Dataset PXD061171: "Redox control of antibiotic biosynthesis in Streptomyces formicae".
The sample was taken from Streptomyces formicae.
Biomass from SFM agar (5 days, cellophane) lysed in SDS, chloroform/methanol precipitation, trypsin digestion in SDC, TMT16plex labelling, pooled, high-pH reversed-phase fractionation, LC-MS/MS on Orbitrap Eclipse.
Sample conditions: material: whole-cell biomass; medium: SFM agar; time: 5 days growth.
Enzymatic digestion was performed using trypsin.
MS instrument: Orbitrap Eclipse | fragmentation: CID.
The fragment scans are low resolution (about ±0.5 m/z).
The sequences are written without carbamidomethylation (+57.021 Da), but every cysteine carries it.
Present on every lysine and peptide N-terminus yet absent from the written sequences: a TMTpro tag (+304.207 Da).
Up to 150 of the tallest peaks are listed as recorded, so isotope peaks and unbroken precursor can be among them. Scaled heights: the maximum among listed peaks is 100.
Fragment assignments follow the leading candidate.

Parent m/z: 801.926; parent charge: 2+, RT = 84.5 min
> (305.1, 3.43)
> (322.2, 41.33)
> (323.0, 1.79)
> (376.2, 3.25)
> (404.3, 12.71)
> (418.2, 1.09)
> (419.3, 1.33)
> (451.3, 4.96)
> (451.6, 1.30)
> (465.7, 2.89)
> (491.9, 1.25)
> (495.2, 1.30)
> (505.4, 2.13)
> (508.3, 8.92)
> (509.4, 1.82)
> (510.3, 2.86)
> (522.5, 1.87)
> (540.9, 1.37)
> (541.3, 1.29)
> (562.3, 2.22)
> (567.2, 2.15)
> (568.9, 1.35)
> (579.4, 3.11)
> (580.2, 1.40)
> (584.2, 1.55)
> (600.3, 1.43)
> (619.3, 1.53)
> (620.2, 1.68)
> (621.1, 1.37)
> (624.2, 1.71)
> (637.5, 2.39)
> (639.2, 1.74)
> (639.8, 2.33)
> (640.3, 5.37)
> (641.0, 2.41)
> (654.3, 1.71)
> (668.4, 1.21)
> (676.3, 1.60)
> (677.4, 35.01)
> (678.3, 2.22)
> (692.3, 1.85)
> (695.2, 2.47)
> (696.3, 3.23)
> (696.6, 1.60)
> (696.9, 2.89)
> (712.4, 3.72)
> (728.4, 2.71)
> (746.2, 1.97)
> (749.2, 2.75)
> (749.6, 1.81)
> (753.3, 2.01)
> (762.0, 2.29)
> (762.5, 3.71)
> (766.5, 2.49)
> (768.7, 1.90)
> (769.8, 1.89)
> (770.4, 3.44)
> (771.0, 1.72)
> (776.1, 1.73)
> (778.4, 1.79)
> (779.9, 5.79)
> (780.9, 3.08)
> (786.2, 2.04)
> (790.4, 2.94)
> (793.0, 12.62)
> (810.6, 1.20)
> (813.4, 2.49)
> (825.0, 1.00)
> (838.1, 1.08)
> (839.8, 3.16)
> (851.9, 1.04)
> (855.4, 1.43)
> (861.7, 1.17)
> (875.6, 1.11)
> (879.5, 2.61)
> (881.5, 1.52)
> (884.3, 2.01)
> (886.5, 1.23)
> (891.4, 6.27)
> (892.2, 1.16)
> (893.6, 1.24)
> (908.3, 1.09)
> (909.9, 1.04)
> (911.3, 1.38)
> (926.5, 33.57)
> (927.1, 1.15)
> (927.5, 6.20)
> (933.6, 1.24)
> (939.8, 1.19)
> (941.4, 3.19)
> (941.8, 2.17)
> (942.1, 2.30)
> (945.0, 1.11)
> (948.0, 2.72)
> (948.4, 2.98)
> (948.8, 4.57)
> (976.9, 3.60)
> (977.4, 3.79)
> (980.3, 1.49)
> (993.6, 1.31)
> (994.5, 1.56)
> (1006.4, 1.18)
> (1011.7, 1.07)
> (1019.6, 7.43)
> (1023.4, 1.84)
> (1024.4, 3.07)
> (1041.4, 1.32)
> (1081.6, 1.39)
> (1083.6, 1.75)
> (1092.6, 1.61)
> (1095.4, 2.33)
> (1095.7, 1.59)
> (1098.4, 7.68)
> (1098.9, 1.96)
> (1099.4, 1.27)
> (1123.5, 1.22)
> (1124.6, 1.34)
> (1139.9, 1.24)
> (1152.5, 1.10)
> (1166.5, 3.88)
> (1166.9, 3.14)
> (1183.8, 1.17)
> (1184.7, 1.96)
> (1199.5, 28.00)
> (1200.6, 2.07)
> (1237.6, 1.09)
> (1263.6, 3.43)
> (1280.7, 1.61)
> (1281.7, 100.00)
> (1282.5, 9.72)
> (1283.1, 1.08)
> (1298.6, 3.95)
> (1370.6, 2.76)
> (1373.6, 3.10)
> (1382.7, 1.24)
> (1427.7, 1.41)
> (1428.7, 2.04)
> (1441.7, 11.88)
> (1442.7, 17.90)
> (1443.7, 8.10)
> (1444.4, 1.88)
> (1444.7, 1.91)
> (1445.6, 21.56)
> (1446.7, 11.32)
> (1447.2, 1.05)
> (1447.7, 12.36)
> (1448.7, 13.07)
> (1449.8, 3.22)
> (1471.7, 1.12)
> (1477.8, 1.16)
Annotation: 305.1 y2-NH3, 322.2 y2, 376.2 a1, 404.3 b1, 505.4 b2, 562.3 b3, 567.2 y4-NH3, 677.4 b4, 678.3 b4 iso1, 695.2 y6-NH3, 712.4 y6, 762.5 a5, 790.4 b5, 793.0 p-H2O^2, 813.4 y7, 891.4 b6, 926.5 y8, 948.4 b7, 1019.6 b8, 1024.4 y9-NH3, 1098.4 y10, 1166.5 b9, 1199.5 y11, 1200.6 y11 iso1, 1263.6 b10-H2O, 1281.7 b10, 1282.5 b10 iso1, 1428.7 b11
Proposed peptides:
1. VTGDLTGAFDFR, 99%
Share of listed intensity explained: 51% | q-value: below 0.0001 | From protein: phospholipase C (KY5_5660, A0A291QGJ5) | Residues: 469-480